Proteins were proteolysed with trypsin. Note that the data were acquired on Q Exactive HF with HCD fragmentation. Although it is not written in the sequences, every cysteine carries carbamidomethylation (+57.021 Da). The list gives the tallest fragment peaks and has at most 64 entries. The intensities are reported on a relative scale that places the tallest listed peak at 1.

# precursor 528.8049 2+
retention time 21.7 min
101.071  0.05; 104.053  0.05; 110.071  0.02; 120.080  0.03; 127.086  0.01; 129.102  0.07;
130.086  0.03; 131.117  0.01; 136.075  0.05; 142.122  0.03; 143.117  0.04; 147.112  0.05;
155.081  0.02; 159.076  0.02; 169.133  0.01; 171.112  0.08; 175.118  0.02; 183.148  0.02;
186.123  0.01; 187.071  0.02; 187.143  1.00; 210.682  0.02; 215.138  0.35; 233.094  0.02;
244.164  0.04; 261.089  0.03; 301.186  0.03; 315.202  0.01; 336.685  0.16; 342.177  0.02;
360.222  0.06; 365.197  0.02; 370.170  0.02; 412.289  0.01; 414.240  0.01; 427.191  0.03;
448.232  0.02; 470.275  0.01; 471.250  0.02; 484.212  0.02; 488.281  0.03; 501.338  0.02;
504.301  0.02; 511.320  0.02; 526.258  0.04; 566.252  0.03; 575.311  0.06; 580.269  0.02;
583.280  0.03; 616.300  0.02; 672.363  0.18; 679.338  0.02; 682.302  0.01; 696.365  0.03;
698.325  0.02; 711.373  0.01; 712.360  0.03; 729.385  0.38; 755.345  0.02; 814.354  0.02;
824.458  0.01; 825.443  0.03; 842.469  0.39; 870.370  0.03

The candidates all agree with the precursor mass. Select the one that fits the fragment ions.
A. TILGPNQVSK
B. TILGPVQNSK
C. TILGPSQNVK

The answer is C.

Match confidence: firm
Marked peaks: 147.112 is y1+, 360.222 is y3+, 488.281 is y4+, 575.311 is y5+, 672.363 is y6+, 336.685 is y6++, 729.385 is y7+, 365.197 is y7++, 842.469 is y8+, 215.138 is b2+, 129.102 is y1-H2O+, 130.086 is y1-NH3+, 471.250 is y4-NH3+, 711.373 is y7-H2O+, 712.360 is y7-NH3+, 824.458 is y8-H2O+, 825.443 is y8-NH3+, 187.143 is a2+, 127.086 is GP-CO internal, 143.117 is LG-CO internal, 155.081 is GP internal, 171.112 is LG internal, 342.177 is QNV internal, 370.170 is GPSQ internal, 427.191 is PSQN internal, 526.258 is PSQNV internal, 101.071 is imm Q